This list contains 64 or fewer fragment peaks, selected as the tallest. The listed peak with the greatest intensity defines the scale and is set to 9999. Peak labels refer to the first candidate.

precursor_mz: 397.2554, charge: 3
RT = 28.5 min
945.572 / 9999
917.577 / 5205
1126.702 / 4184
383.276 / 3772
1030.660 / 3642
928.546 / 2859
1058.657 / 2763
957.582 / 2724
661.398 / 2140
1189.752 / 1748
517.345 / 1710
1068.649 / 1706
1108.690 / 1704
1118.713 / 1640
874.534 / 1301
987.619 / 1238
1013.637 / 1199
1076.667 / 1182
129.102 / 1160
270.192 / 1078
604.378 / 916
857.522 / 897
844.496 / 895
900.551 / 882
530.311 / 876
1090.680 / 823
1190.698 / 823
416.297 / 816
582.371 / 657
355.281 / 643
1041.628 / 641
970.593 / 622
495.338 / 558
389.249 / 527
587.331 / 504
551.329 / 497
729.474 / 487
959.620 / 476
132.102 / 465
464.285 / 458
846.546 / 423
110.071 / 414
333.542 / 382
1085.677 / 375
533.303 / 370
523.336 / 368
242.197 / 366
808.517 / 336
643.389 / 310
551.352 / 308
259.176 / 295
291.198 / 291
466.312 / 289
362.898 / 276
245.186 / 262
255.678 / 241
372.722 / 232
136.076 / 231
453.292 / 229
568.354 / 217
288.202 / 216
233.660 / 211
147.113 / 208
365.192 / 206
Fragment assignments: b8 (945.572), a8 (917.577), a9 (1030.660), b8-NH3 (928.546), b9 (1058.657), prec (1189.752), y9 (1118.713), b9-NH3 (1041.628), y1 (132.102), b8-H2O 2+ (464.285), imm H (110.071), b7 (808.517), y9-NH3 2+ (551.352), b5 2+ (291.198), y2 (245.186), b4 (453.292), internal LNH (365.192)
Candidates:
1. APRKKLNHLL [near certain]
Mods: none; Monoisotopic mass: 1188.7455 Da; Matched intensity: 43%; Precursor neutral mass: 1188.744 Da; Order not shown by the fragments: P2-K4, L6-N7

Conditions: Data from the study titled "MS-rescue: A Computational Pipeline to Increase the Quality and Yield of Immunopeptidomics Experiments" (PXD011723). Species of origin: Homo sapiens. The sample: strain: Jurkat; material: cells; health: T-cell acute lymphoblastic leukemia; treatment: lysis with Triton X-100; dose: 0.113% (w/v); detergent concentration: high relative to critical micelle concentration; extract: HLA class I immunoprecipitation (W6/32); fraction: pooled odd fractions. Proteolytic digestion was not part of the sample preparation. Mass spectrometer: Orbitrap Fusion Lumos.